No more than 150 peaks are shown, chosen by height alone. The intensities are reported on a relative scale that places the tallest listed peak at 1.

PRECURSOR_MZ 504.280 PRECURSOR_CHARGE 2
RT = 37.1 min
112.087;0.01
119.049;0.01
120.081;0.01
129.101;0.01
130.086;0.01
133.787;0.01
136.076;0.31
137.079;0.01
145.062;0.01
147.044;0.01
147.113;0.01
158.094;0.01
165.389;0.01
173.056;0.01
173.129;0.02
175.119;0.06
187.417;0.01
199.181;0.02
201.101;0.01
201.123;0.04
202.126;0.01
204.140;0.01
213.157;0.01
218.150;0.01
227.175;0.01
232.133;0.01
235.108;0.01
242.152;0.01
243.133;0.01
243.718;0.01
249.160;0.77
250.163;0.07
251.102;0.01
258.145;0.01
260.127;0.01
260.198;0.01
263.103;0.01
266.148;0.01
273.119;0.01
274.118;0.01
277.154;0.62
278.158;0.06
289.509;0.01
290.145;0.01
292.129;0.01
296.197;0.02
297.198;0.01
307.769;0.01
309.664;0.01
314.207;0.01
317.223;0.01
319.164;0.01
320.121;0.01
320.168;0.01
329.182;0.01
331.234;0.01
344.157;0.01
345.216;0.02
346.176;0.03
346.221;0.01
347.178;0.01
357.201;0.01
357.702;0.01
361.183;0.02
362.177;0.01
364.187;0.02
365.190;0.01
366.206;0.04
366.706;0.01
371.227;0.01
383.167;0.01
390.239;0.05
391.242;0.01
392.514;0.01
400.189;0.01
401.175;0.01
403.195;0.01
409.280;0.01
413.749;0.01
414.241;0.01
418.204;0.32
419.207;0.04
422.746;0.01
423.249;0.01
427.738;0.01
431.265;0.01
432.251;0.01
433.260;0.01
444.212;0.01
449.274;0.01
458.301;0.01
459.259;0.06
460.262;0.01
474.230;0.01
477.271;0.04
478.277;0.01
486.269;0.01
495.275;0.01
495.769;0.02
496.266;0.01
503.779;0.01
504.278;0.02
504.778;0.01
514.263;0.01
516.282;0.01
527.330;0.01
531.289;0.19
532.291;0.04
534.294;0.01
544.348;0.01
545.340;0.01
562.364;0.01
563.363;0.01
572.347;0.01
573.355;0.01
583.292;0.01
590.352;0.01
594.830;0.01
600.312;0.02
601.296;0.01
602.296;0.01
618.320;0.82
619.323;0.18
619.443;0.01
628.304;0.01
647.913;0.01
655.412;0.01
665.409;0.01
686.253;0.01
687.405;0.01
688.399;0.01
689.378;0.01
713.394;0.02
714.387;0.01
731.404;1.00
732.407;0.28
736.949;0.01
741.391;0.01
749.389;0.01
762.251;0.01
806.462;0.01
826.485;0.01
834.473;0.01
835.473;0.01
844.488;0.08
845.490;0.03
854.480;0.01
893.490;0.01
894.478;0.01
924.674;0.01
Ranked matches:
#1 YLISLGADR (almost certain)
Formula: C45H74N12O14 | Monoisotopic mass: 1006.5447 Da | Bond coverage: 8 of 8
Fragment matches:
mz,ion
112.09,immonium R-NH3
136.08,immonium Y
137.08,immonium Y 13C
158.09,y1-NH3
173.13,internal IS-CO
175.12,y1
199.18,internal LI-CO
201.12,internal IS
202.13,internal IS 13C
227.18,internal LI
242.15,internal LGA
249.16,a2
250.16,a2 13C
258.15,internal SLG
266.15,y5(2+)
273.12,y2-NH3
277.15,b2
278.16,b2 13C
290.15,y2
296.20,internal LIS-H2O
297.20,internal LIS-H2O 13C
309.66,y6(2+)
314.21,internal LIS
329.18,internal SLGA
344.16,y3-NH3
357.20,y7-H2O(2+)
357.70,y7-H2O(2+) 13C
361.18,y3
366.21,y7(2+)
366.71,y7(2+) 13C
371.23,internal ISLG
390.24,b3
391.24,b3 13C
401.18,y4-NH3
418.20,y4
419.21,y4 13C
422.75,y8(2+)
423.25,y8(2+) 13C
449.27,a4
459.26,b4-H2O
460.26,b4-H2O 13C
477.27,b4
478.28,b4 13C
495.28,precursor-H2O(2+)
495.77,precursor-NH3(2+)
496.27,precursor-NH3(2+) 13C
504.28,precursor(2+)
504.78,precursor(2+) 13C
514.26,y5-NH3
531.29,y5
532.29,y5 13C
562.36,a5
563.36,a5 13C
572.35,b5-H2O
573.36,b5-H2O 13C
590.35,b5
600.31,y6-H2O
601.30,y6-NH3
602.30,y6-NH3 13C
618.32,y6
619.32,y6 13C
713.39,y7-H2O
731.40,y7
732.41,y7 13C
826.49,y8-H2O
844.49,y8
845.49,y8 13C

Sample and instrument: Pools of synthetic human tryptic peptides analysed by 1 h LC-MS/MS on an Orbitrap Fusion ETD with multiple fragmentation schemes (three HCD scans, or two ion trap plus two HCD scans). Sample details: run type: standard. Method used for fragmentation: HCD. Material: synthetic peptides.